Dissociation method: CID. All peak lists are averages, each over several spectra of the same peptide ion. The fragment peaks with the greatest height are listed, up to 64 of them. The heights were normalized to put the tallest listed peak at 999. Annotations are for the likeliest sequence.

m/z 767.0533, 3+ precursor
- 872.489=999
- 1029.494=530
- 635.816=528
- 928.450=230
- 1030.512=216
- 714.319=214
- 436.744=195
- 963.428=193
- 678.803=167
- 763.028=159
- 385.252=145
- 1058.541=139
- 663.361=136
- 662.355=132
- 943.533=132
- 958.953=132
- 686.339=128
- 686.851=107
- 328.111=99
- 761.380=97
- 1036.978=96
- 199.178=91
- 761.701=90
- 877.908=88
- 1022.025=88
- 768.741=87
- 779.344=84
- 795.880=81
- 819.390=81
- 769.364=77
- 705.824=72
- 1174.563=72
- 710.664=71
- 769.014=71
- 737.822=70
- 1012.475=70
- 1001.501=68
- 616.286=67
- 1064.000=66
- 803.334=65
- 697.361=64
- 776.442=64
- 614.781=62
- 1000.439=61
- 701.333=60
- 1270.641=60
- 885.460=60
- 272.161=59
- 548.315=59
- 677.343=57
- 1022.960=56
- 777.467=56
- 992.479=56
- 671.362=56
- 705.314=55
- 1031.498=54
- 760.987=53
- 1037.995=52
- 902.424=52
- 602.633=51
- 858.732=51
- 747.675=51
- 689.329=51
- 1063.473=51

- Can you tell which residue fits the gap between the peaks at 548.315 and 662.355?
  For a gap of 114.040, the match is asparagine (N), with residue mass 114.043.

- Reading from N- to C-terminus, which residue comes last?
  Residue: arginine (R).

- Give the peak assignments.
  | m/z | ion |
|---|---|
| 199.178 | a2 |
| 328.111 | int. PDD |
| 385.252 | y3 |
| 436.744 | y7^2 |
| 548.315 | y4 |
| 635.816 | y11^2 |
| 662.355 | y5 |
| 677.343 | y12-H2O^2 |
| 678.803 | b12^2 |
| 686.339 | y12^2 |
| 686.851 | y12^2 iso1 |
| 705.314 | b13-H2O^2 |
| 705.824 | b13-H2O^2 iso1 |
| 714.319 | b13^2 |
| 761.380 | p-NH3^3 |
| 819.390 | b15^2 |
| 872.489 | y7 |
| 928.450 | b8 |
| 943.533 | y8 |
| 1001.501 | a9 |
| 1012.475 | b9-NH3 |
| 1029.494 | b9 |
| 1030.512 | b9 iso1 |
| 1031.498 | b9 iso2 |
| 1036.978 | y18^2 |
| 1058.541 | y9 |
| 1270.641 | y11 |

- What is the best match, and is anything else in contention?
  LIEKDEAETPDDAPLNYLPR, probability 0.99

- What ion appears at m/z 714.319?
  m/z 714.319 is b13^2: the first 13 residues (LIEKDEAETPDDA), charge 2+.